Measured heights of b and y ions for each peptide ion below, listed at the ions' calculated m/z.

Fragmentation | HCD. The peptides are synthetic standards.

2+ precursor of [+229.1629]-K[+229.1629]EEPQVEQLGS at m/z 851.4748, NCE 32
163.071  20 "y(2)";
276.155  20 "y(3)";
404.214  20 "y(4)";
535.816  350 "b(5)^2";
585.350  270 "b(6)^2";
587.428  30 "b(1)";
649.871  610 "b(7)^2";
713.901  1000 "b(8)^2";
716.471  40 "b(2)";
770.443  200 "b(9)^2";
798.953  120 "b(10)^2";
845.513  120 "b(3)";
857.436  20 "y(8)";
1070.625  70 "b(5)";
1169.693  50 "b(6)";
1298.736  60 "b(7)";
1426.794  10 "b(8)"

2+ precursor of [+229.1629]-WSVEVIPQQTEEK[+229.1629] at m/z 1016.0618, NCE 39
376.276  350 "y(1)";
416.250  330 "b(1)";
503.282  360 "b(2)";
505.318  240 "y(2)";
544.793  20 "y(7)^2";
602.350  210 "b(3)";
634.361  120 "y(3)";
731.393  1000 "b(4)";
735.409  150 "y(4)";
830.461  740 "b(5)";
863.467  90 "y(5)";
943.545  350 "b(6)";
991.526  30 "y(6)";
1088.578  660 "y(7)";
1201.663  70 "y(8)";
1300.731  30 "y(9)";
1429.774  20 "y(10)"

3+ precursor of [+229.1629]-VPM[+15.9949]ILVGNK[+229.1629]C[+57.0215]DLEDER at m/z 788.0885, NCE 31
175.119  180 "y(1)";
304.162  1000 "y(2)";
329.239  820 "b(1)";
419.188  60 "y(3)";
573.327  30 "b(3)";
647.319  10 "y(8)^2";
661.315  170 "y(5)";
686.411  30 "b(4)";
704.340  20 "y(9)^2";
713.946  10 "b(9)^2";
732.851  70 "y(10)^2";
782.385  90 "y(11)^2";
799.495  20 "b(5)";
838.927  40 "y(12)^2";
851.475  70 "b(11)^2";
895.469  30 "y(13)^2";
936.373  20 "y(7)";
972.539  30 "b(13)^2";
1017.513  150 "y(15)^2";
1030.052  140 "b(14)^2";
1094.573  10 "b(15)^2"

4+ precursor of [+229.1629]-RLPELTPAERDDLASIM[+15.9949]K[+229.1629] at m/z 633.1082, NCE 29
363.229  333 "b(4)^2";
376.276  250 "y(1)";
419.771  83 "b(5)^2";
470.295  250 "b(6)^2";
503.286  167 "b(11)^3";
523.311  417 "y(2)";
541.628  1000 "b(12)^3";
579.323  83 "b(13)^3";
603.002  167 "b(14)^3";
618.861  167 "b(9)^2";
632.013  167 "b(15)^3";
669.707  167 "b(16)^3";
723.427  83 "y(4)";
795.922  333 "y(12)^2";
902.987  83 "y(14)^2";
903.999  167 "b(14)^2";
907.548  167 "y(6)";
947.515  167 "b(15)^2"

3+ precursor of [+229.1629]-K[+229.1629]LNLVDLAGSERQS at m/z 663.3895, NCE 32
234.108  20 "y(2)";
294.218  80 "b(1)^2";
350.760  70 "b(2)^2";
390.210  80 "y(3)";
407.781  390 "b(3)^2";
464.323  410 "b(4)^2";
513.857  310 "b(5)^2";
519.252  20 "y(4)";
571.371  1000 "b(6)^2";
587.428  30 "b(1)";
606.284  30 "y(5)";
627.913  280 "b(7)^2";
691.942  90 "b(9)^2";
734.343  170 "y(7)";
799.980  40 "b(11)^2";
814.555  20 "b(3)";
847.427  210 "y(8)";
927.639  10 "b(4)";
962.454  170 "y(9)";
1061.522  60 "y(10)";
1141.734  10 "b(6)";
1174.606  20 "y(11)";
1288.649  20 "y(12)"

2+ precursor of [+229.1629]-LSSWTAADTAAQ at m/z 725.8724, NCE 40
147.076  1000 "y(1)";
218.114  510 "y(2)";
289.151  30 "y(3)";
343.254  290 "b(1)";
430.286  230 "b(2)";
517.318  460 "b(3)";
703.398  580 "b(4)";
804.445  700 "b(5)";
875.482  560 "b(6)";
946.520  230 "b(7)";
1061.547  360 "b(8)";
1162.594  80 "b(9)"

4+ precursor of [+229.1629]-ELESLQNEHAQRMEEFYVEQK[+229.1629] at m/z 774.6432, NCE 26
252.671  32 "y(2)^2";
317.192  65 "y(3)^2";
359.213  32 "b(1)";
366.726  65 "y(4)^2";
376.276  484 "y(1)";
448.258  54 "y(5)^2";
504.334  581 "y(2)";
555.623  21 "b(12)^3";
599.303  21 "b(13)^3";
601.339  32 "b(3)";
633.377  893 "y(3)";
641.991  65 "y(13)^3";
642.318  129 "b(14)^3";
655.333  108 "b(9)^2";
685.332  387 "b(15)^3";
688.371  97 "b(4)";
690.852  54 "b(10)^2";
723.020  21 "y(15)^3";
732.445  441 "y(4)";
734.355  989 "b(16)^3";
754.881  43 "b(11)^2";
788.709  1000 "b(17)^3";
794.406  32 "y(10)^2";
801.456  108 "b(5)";
821.732  656 "b(18)^3";
858.435  75 "y(11)^2";
864.746  559 "b(19)^3";
893.953  129 "y(12)^2";
895.509  140 "y(5)";
898.452  32 "b(13)^2";
907.432  172 "b(20)^3";
962.483  183 "y(13)^2";
962.973  172 "b(14)^2";
1027.004  65 "y(14)^2";
1027.494  280 "b(15)^2";
1043.557  43 "b(7)";
1084.026  129 "y(15)^2";
1101.028  365 "b(16)^2";
1172.600  75 "b(8)";
1182.560  323 "b(17)^2";
1232.094  140 "b(18)^2";
1296.615  75 "b(19)^2"

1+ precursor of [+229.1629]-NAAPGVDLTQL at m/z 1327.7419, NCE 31
260.160  10 "y(2)";
344.213  170 "b(1)";
415.250  430 "b(2)";
486.287  1000 "b(3)";
589.319  10 "y(5)";
640.362  130 "b(5)";
739.430  180 "b(6)";
842.462  470 "y(8)";
854.457  490 "b(7)";
913.499  50 "y(9)";
967.541  170 "b(8)";
1068.589  120 "b(9)";
1196.647  80 "b(10)"